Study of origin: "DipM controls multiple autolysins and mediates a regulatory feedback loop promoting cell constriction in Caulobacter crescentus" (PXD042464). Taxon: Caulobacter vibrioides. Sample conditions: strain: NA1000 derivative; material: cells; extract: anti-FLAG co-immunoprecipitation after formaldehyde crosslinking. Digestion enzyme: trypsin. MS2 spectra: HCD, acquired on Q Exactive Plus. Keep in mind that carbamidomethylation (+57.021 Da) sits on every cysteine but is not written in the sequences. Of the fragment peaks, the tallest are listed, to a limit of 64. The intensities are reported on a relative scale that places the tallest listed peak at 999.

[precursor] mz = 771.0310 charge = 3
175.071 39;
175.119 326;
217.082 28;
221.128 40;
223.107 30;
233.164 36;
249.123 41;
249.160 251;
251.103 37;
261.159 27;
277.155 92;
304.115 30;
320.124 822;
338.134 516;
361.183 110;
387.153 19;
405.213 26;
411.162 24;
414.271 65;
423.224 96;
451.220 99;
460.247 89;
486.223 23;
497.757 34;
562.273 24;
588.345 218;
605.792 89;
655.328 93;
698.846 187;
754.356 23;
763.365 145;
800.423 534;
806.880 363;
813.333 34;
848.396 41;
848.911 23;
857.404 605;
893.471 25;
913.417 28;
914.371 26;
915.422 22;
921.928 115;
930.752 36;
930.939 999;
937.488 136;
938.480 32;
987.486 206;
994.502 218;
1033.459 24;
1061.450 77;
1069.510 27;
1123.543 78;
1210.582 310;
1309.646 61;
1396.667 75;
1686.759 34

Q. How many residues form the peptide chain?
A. The peptide has 21 residues.

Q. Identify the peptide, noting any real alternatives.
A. SSYIFTSESVSEGHPDKVADR (0.99)

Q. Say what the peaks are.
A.
  175.119 y1
  361.183 y3
  460.247 y4
  588.345 y5
  800.423 y7
  937.488 y8
  994.502 y9
  497.757 y9^2
  1123.543 y10
  562.273 y10^2
  1210.582 y11
  605.792 y11^2
  1309.646 y12
  655.328 y12^2
  1396.667 y13
  698.846 y13^2
  763.365 y14^2
  806.880 y15^2
  857.404 y16^2
  930.939 y17^2
  987.486 y18^2
  175.071 b2
  338.134 b3
  451.220 b4
  754.356 y14-H2O^2
  848.396 y16-H2O^2
  921.928 y17-H2O^2
  320.124 b3-H2O
  423.224 a4
  217.082 SE internal
  221.128 FT-CO internal
  223.107 SY-CO internal
  233.164 IF-CO internal
  249.123 FT internal
  249.160 YI-CO internal
  251.103 SY internal
  261.159 IF internal
  277.155 YI internal
  304.115 SES internal
  411.162 SEGH internal